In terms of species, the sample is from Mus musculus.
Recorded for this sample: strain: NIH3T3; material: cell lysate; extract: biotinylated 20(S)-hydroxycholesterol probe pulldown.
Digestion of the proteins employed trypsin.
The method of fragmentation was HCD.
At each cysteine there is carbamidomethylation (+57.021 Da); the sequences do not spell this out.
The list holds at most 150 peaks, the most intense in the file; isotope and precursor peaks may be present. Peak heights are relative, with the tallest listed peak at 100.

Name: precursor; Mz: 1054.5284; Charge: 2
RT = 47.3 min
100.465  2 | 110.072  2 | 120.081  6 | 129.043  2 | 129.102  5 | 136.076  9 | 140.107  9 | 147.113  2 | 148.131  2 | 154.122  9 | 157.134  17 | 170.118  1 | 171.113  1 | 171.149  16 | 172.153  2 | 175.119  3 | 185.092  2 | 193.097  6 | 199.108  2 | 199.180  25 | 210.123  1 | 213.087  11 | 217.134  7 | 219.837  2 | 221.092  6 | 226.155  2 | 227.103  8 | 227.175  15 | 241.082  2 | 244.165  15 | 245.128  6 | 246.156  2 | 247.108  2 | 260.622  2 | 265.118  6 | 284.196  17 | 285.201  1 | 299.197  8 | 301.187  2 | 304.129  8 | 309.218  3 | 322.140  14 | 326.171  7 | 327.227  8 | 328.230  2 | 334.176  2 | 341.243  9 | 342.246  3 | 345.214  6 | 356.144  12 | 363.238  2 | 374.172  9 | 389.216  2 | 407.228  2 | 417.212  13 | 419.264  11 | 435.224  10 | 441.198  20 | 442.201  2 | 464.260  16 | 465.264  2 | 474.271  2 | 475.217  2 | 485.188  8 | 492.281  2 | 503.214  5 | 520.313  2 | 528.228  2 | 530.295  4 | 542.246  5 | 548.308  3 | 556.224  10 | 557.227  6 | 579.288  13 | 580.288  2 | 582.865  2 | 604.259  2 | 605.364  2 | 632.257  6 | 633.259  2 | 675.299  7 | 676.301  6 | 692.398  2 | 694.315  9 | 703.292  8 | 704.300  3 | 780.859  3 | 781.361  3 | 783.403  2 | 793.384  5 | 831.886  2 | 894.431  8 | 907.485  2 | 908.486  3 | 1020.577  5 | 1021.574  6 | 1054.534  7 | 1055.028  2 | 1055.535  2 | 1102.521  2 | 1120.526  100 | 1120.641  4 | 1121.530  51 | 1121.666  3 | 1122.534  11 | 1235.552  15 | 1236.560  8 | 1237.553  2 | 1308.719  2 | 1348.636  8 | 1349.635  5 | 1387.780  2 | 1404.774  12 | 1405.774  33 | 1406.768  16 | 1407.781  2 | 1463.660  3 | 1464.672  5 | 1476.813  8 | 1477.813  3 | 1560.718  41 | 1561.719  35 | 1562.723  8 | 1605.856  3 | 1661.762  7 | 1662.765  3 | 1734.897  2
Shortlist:
* FPEEEAPSTVLSQ[+0.9840]SLFTPK (moderate)
Ion assignments: y13 = 1405.774, y13+i = 1406.768, y2 = 244.165, b3 = 374.172, b6 = 703.292, y14 = 1476.813, parent²⁺ = 1054.534, a6 = 675.299, a2 = 217.134, F immonium = 120.081, a6+i = 676.301, b5 = 632.257, y9 = 1021.574, b2 = 245.128, y3 = 345.214, b4 = 503.214, y1-H2O = 129.102, y10 = 1120.641, y14+i = 1477.813, b6+i = 704.300, y8 = 908.486, y15 = 1605.856, parent²⁺+2i = 1055.535, parent²⁺+i = 1055.028, b5+i = 633.259, y2-H2O = 226.155, y12 = 1308.719, y13+2i = 1407.781, y4 = 492.281, a4 = 475.217, y16 = 1734.897, a5 = 604.259, y6 = 692.398, y5 = 605.364, y1 = 147.113, y4-H2O = 474.271